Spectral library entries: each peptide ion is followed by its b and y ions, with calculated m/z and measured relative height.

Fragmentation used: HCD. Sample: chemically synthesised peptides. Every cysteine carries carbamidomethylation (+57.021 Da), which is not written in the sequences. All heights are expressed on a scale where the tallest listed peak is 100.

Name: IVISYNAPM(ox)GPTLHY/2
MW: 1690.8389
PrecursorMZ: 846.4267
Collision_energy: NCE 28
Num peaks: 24
213.1598 76 b2
319.1401 7 y2
326.2438 14 b3
413.2758 10 b4
432.2242 1 y3
466.2207 8 y8++
501.7393 3 y9++
558.7607 3 y10++
576.3392 2 b5
630.3246 11 y5
640.2924 6 y11++
683.8085 3 y12++
687.3461 15 y6
690.3821 5 b6
740.3505 10 y13++
761.4192 12 b7
789.8847 1 y14++
834.3815 4 y7
931.4342 100 y8
1002.4713 26 y9
1116.5143 34 y10
1279.5776 15 y11
1366.6096 29 y12
1479.6937 12 y13

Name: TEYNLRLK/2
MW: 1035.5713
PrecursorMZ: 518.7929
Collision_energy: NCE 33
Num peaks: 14
147.1128 8 y1
231.0975 43 b2
260.1969 4 y2
394.1609 2 b3
403.7478 19 y6++
416.2980 9 y3
468.2691 8 y7++
508.2038 1 b4
529.3820 15 y4
643.4250 39 y5
777.3890 5 b6
806.4883 100 y6
890.4730 2 b7
935.5309 10 y7

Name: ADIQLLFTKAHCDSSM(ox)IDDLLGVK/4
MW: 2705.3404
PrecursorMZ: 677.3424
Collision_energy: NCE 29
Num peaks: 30
147.1128 19 y1
187.0713 17 b2
246.1812 6 y2
300.1554 10 b3
303.2027 24 y3
416.2867 19 y4
428.2140 16 b4
436.7580 3 y8++
510.2757 5 y9++
529.3708 22 y5
541.2980 23 b5
644.3978 45 y6
654.3821 16 b6
684.9958 3 y18+++
722.6905 5 y19+++
757.3770 5 b13++
759.4247 100 y7
800.8931 9 b14++
803.0714 6 y21+++
840.7661 7 y22+++
844.4091 17 b15++
872.5088 49 y8
902.4982 6 b8
917.9268 23 b16++
953.4559 3 y17++
1019.5442 3 y9
1026.9901 8 y18++
1083.5321 6 y19++
1089.4957 6 b19++
1140.0741 6 y20++

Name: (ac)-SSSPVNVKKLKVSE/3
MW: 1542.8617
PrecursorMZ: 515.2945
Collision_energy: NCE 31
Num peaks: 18
148.0604 3 y1
217.0819 2 b2
235.0925 8 y2
334.1609 2 y3
462.2558 4 y4
522.8242 11 y9++
572.3585 8 y10++
575.3399 4 y5
620.8848 100 y11++
655.3956 2 b12++
664.4008 24 y12++
698.9116 2 b13++
703.4349 6 y6
707.9169 26 y13++
831.5298 6 y7
930.5983 2 y8
1044.6411 4 y9
1143.7096 1 y10

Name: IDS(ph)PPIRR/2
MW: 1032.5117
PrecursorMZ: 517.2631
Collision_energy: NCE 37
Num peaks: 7
175.1190 29 y1
229.1183 3 b2
271.1821 13 y4++
319.7085 100 y5++
331.2201 2 y2
541.3569 19 y4
638.4097 11 y5